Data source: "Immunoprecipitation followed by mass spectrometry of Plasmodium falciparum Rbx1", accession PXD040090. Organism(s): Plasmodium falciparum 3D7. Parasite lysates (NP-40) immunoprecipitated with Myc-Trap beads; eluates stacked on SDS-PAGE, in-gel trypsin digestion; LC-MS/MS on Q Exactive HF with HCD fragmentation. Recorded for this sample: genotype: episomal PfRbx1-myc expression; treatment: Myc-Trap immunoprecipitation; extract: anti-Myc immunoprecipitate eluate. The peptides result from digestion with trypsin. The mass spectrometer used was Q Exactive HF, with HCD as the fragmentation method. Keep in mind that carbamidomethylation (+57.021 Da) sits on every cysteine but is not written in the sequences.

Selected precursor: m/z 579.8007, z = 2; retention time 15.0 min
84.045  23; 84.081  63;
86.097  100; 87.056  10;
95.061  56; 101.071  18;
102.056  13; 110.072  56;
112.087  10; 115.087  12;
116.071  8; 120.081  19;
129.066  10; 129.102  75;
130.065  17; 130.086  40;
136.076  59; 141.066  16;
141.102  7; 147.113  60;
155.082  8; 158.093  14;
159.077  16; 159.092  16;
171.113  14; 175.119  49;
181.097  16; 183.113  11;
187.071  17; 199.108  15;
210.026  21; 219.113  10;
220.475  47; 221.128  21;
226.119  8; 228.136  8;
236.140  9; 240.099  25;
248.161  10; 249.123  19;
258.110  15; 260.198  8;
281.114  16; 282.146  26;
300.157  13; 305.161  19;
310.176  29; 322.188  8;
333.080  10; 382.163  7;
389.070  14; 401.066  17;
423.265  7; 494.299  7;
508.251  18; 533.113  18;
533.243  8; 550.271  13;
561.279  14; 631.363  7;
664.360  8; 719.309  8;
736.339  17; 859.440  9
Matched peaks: 147.113 is y1; 310.176 is y2; 423.265 is y3; 494.299 is y4; 631.363 is y5; 859.440 is y7; 187.071 is b2; 300.157 is b3; 736.339 is b7; 129.102 is y1-H2O; 130.086 is y1-NH3; 282.146 is b3-H2O; 719.309 is b7-NH3; 159.077 is a2; 322.188 is internal-HAI; 84.081 is imm K-NH3; 86.097 is imm L/I; 87.056 is imm N; 110.072 is imm H; 136.076 is imm Y
Candidate: ADLNNHAIYK - 99%
Modifications: none
Chemical formula: C51H79N15O16
Theoretical neutral mass: 1157.5829 Da
Precursor mass error: +3.4 ppm
Bonds covered: 7 of 9
From protein: Rhoptry-associated protein 3 (PF3D7_0501500, Q8I485)
Residues: 174-183
Species: Plasmodium falciparum
Order taken from the database: A1-D2